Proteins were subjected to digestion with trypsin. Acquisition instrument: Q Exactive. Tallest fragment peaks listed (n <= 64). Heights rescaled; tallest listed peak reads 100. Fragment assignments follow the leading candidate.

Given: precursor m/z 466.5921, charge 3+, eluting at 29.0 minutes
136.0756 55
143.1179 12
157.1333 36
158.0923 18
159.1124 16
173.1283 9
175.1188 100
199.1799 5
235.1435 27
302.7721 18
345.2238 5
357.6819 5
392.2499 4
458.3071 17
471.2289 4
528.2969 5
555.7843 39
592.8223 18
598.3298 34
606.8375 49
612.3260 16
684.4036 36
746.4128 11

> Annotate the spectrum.
m/z 175.1188: y_1 +R
m/z 345.2238: y_3 +GI
m/z 458.3071: y_4 +L
m/z 684.4036: y_6 +PE
m/z 528.2969: y_9++ +QSR
m/z 592.8223: y_10++ +E
m/z 471.2289: b_4
m/z 357.6819: b_6++ +SR
m/z 555.7843: b_10++
m/z 612.3260: b_11++ +I
m/z 158.0923: y_1-NH3

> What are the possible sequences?
GREQSRPELGIR
Probability: 99%
Other possibilities: nothing close

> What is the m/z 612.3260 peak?
The signal at m/z 612.3260 is annotated b_11++: the first 11 residues (GREQSRPELGI), charge 2+.

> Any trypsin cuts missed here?
Missed after R2; count 1.

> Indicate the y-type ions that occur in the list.
y1, y3, y4, y6, y9 and y10.